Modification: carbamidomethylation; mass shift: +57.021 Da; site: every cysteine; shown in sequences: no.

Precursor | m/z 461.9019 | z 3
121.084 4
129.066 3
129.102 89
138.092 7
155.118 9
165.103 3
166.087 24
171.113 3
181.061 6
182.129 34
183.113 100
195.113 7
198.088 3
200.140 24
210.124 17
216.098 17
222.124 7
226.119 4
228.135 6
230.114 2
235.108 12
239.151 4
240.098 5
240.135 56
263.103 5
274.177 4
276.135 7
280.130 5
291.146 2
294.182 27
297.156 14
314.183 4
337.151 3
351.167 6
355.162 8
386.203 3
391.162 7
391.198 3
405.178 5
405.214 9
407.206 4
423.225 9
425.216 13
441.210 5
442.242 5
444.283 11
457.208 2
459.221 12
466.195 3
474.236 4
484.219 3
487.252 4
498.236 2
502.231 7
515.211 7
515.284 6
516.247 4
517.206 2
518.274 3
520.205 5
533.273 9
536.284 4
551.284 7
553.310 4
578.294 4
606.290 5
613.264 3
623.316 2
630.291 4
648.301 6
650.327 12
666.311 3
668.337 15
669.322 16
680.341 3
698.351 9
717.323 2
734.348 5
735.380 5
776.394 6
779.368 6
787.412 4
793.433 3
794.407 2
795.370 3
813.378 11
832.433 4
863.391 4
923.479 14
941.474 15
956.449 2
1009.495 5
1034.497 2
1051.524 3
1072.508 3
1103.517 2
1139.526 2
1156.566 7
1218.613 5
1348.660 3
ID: QVSQKDFQEKF - very strong, 99%
PTMs: none | Elemental formula: C62H94N16O20 | Share of listed intensity explained: 32% | Cleavages seen: 8 of 10 | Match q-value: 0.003 | Protein: ATP synthase F(0) complex subunit B1, mitochondrial (asb-1, Q20053) | Species: Caenorhabditis elegans | Termini: one end was not made by the enzyme | Residues whose order the peaks leave open: Q1-V2, S3-Q4
Fragment ions: [(166.087, "y1"), (200.140, "a2"), (210.124, "b2-H2O"), (228.135, "b2"), (294.182, "y2"), (297.156, "b3-H2O"), (386.203, "int. QEK"), (391.162, "int. DFQ"), (391.198, "int. KDF"), (405.178, "int. FQE"), (405.214, "y3-H2O"), (423.225, "y3"), (425.216, "b4-H2O"), (459.221, "int. SQKD"), (520.205, "int. DFQE"), (533.273, "y4-H2O"), (551.284, "y4"), (553.310, "b5-H2O"), (668.337, "b6-H2O"), (669.322, "b6-NH3"), (680.341, "y5-H2O"), (698.351, "y5"), (795.370, "y6-H2O"), (813.378, "y6"), (941.474, "y7"), (1051.524, "y8-H2O"), (1072.508, "b9-H2O"), (1156.566, "y9"), (1218.613, "b10")]

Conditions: Sample origin: Caenorhabditis elegans. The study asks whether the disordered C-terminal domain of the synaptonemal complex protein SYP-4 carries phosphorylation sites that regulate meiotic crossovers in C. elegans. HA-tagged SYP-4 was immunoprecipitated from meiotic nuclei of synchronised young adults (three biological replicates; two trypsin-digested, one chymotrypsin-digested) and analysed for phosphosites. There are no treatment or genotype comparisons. Experimental condition: strain: syp-4::ha(ie29); gfp::cosa-1(meIs8); genotype: HA-tagged SYP-4, GFP-tagged COSA-1; material: meiotic nuclei from germline; time: young adult (48 hours after L1); medium: peptone-enriched nematode growth medium with E. coli OP50; treatment: bait: anti-HA antibody (SYP-4::HA); extract: anti-HA immunoprecipitation, in-gel digestion. Proteins were digested with chymotrypsin.